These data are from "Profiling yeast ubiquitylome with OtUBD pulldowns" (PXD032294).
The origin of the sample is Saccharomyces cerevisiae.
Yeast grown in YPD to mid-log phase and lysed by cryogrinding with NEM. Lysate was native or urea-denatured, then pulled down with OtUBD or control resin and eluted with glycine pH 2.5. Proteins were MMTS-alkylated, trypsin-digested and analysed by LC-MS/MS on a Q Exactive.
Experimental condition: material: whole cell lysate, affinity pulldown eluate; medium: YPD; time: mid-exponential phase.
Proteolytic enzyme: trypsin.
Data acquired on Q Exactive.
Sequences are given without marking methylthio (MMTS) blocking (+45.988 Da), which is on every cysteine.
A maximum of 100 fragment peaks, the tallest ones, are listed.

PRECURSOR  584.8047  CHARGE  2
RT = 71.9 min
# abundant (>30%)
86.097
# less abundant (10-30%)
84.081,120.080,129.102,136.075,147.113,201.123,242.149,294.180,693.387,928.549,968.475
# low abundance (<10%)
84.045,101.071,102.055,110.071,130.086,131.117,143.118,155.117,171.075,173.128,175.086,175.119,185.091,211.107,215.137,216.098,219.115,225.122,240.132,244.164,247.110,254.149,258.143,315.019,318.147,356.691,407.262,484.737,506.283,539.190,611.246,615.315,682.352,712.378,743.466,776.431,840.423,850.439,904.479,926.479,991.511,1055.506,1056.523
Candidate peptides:
- ISGAM[Oxidation]TNAIFK (0.99)
Error: -0.8 ppm; Matched intensity: 60%; Cleavages seen: 8 of 10; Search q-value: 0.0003; Organism: Saccharomyces cerevisiae; Measured neutral mass: 1167.595 Da; Residues the ladder does not order: T6-A8
Assigned peaks: 86.097: immonium L/I, 129.102: y1-H2O, 84.081: immonium K-NH3, 147.113: y1, 120.080: immonium F, 693.387: y6, 201.123: b2, 968.475: y9, 294.180: y2, 173.128: a2, 1055.506: y10, 130.086: y1-NH3, 240.132: b3-H2O, 904.479: y9-CH4SO, 258.143: b3, 484.737: y9 2+, 991.511: y10-CH4SO, 407.262: y3, 840.423: y7, 216.098: internal-TN